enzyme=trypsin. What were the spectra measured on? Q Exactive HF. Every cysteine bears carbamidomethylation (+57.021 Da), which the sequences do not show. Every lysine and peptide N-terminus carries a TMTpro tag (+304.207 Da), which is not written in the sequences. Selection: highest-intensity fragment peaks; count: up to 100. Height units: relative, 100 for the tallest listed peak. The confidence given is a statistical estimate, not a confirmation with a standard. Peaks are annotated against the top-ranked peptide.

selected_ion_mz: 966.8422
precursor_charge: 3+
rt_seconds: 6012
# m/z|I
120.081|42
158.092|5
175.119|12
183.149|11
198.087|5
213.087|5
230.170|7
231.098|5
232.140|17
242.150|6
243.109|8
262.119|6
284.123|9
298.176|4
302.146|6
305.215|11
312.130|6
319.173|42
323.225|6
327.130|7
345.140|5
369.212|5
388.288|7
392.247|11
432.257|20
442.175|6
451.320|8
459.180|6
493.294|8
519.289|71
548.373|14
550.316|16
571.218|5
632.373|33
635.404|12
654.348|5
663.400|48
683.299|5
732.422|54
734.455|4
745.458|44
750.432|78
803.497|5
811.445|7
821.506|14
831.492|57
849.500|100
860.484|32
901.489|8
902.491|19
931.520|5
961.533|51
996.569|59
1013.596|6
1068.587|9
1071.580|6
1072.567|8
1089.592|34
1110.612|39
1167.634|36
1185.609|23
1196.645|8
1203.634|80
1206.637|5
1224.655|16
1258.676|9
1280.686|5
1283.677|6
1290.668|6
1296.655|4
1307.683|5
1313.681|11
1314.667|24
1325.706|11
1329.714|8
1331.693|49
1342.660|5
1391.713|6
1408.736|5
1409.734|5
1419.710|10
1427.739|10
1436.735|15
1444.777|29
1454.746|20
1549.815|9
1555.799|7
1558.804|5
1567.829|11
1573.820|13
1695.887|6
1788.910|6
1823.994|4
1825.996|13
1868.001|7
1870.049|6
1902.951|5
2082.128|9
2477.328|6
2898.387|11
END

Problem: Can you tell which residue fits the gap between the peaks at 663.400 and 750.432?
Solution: It works out to 87.032, which fits serine (S) (residue mass 87.032).

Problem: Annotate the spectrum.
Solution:
175.119	y1
232.140	y2
319.173	y3
432.257	y4
519.289	y5
632.373	y6
745.458	y7
860.484	y8
961.533	y9
1089.592	y10
1203.634	y11
1331.693	y12
1444.777	y13
1573.820	y14
1788.910	y17
1902.951	y18
392.247	b1
493.294	b2
550.316	b3
663.400	b4
750.432	b5
849.500	b6
996.569	b7
1110.612	b8
1167.634	b9
1224.655	b10
1325.706	b11
1454.746	b12
1567.829	b13
1695.887	b14
158.092	y1-NH3
302.146	y3-NH3
1071.580	y10-H2O
1072.567	y10-NH3
1313.681	y12-H2O
1314.667	y12-NH3
1427.739	y13-NH3
1555.799	y14-H2O
732.422	b5-H2O
831.492	b6-H2O
1206.637	b10-H2O
1307.683	b11-H2O
1436.735	b12-H2O
1549.815	b13-H2O
635.404	a4
821.506	a6
213.087	TE-H2O internal
231.098	TE internal
242.150	LQ internal
243.109	QN internal
262.119	FN internal
327.130	QTD-H2O internal
345.140	QTD internal
120.081	imm F
305.215	intact tag

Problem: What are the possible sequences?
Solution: STGLSVFNGGTELQNQTDLLSLSGR (firm)